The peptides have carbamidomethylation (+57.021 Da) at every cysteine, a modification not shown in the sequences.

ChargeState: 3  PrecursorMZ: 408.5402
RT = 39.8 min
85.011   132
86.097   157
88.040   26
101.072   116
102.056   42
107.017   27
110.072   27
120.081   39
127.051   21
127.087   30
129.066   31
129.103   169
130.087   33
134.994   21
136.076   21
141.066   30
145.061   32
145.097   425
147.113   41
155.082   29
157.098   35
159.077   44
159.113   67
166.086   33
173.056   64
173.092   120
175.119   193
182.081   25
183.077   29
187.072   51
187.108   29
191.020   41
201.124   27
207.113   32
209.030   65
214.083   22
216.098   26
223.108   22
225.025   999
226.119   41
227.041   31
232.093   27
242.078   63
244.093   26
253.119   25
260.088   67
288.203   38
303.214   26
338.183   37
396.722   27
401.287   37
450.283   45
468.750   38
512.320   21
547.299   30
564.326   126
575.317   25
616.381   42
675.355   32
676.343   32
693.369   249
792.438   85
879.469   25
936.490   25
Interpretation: TADGSVENFKR (high, 99%)
Mods: none
Share of listed intensity explained: 39%
Backbone bonds with an ion: 9 of 10
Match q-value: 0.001
Observed mass: 1222.599 Da
Stretches of unproven order: T1-A2
Assignments:
88.040: imm(D)
102.056: imm(E)
120.081: imm(F)
145.097: a2
155.082: b2-H2O
173.092: b2
175.119: y1
242.078: int(DGS-H2O)
244.093: int(ADG)
260.088: int(DGS)
303.214: y2
338.183: y5-H2O++
396.722: y6++
450.283: y3
468.750: y8++
547.299: y4-NH3
564.326: y4
675.355: y5-H2O
676.343: y5-NH3
693.369: y5
792.438: y6
879.469: y7
936.490: y8

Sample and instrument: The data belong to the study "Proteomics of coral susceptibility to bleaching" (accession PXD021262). Recorded for this sample: organism: Montipora capitata; material: coral tissue and skeletal matrix. Digestion: trypsin. Spectra were acquired by HCD fragmentation; the instrument was Q Exactive.